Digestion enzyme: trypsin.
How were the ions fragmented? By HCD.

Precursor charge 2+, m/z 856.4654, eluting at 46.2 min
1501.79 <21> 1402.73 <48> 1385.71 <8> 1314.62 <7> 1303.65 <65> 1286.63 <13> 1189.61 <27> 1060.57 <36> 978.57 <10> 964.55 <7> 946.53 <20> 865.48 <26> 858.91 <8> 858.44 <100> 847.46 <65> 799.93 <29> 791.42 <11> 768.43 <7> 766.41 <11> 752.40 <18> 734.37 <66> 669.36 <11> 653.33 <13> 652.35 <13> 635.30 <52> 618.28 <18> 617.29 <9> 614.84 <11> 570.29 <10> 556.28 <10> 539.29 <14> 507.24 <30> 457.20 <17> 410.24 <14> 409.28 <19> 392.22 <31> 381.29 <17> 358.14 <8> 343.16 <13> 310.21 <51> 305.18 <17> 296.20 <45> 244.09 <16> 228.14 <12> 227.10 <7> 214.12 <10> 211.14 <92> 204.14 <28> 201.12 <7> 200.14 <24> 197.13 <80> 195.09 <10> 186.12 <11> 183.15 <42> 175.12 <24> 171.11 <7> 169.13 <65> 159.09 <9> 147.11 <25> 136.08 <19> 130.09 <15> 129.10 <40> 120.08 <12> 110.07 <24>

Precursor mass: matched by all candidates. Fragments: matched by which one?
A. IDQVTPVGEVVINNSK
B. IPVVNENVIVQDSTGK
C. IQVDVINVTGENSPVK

B (IPVVNENVIVQDSTGK).

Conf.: firm, 99%
Peak assignments:
mz,ion
129.10,y1-H2O
130.09,y1-NH3
147.11,y1
169.13,internal PV-CO
183.15,a2
186.12,y2-H2O
197.13,internal PV
200.14,internal VQ-CO
204.14,y2
211.14,b2
214.12,internal VN
228.14,internal VQ
244.09,internal NE
296.20,internal PVV
305.18,y3
310.21,b3
343.16,internal VNE
381.29,a4
392.22,y4
409.28,b4
457.20,internal VNEN
507.24,y5
539.29,internal PVVNE
617.29,y6-H2O
618.28,y6-NH3
635.30,y6
734.37,y7
766.41,b7
791.42,y15-NH3^2+
799.93,y15^2+
847.46,y8
865.48,b8
946.53,y9
978.57,b9
1060.57,y10
1189.61,y11
1286.63,y12-NH3
1303.65,y12
1385.71,y13-NH3
1402.73,y13
1501.79,y14